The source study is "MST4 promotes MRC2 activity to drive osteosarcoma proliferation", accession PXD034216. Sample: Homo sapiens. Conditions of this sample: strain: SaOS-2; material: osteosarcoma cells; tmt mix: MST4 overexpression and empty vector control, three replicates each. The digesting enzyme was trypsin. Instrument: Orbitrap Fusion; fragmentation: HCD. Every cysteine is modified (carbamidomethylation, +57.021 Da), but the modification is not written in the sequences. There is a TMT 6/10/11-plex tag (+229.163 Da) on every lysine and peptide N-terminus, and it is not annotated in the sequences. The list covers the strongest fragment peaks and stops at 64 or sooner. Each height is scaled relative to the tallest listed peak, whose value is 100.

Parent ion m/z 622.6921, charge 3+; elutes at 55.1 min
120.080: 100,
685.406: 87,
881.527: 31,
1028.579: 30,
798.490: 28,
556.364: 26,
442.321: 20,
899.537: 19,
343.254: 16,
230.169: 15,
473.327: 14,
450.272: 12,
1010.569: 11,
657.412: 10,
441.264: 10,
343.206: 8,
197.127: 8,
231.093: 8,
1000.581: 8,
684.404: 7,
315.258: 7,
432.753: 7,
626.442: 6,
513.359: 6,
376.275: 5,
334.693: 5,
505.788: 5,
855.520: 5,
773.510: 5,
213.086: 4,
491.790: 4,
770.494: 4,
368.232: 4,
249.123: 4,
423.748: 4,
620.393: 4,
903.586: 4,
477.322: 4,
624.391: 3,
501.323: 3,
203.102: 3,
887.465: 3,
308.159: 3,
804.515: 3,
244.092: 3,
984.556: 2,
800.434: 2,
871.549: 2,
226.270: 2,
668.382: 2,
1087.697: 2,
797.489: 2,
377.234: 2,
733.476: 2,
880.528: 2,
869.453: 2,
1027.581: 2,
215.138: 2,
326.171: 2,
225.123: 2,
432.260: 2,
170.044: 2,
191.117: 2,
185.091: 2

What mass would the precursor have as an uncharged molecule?
The expression (m/z − 1.00728) × 3 evaluates to 1865.054 Da.

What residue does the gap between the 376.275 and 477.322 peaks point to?
With a residue mass of 101.048, threonine (T) matches the gap of 101.047.

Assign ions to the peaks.
376.275: y1 +K
477.322: y2 +T
624.391: y3 +F
501.323: b3 +ALS
685.406: b5 +PS
800.434: b6 +D
887.465: b7 +S
869.453: b7-H2O
473.327: a3
657.412: a5
120.080: immonium F
230.169: tag ion

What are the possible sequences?
ALSPSDSLEIFTK 0.95

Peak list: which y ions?
y1, y2 and y3.

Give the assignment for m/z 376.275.
mz=376.275; ion=y1; description=the last residue (K), charge 1+

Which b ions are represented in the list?
b3, b5, b6 and b7.